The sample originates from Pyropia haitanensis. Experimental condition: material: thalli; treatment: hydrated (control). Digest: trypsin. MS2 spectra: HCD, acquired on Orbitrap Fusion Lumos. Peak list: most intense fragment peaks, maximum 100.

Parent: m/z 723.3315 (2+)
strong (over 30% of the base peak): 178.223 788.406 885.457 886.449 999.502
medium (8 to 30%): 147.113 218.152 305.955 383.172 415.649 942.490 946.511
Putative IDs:
* AGGGGM(ox)GGPGGPMDLAK (90%)
Modified residues: oxidation on M6; Formula: C58H96N18O21S2; Precursor mass error: +3.2 ppm; Matched intensity: 54%; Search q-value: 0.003; Source protein: Uncharacterized protein (I4F81_001363, A0ACC3BMM8); Position in protein: 278-294
Ions assigned:
m/z 147.113: y1
m/z 218.152: y2
m/z 383.172: b6-CH4SO
m/z 788.406: y8
m/z 885.457: y9
m/z 999.502: y11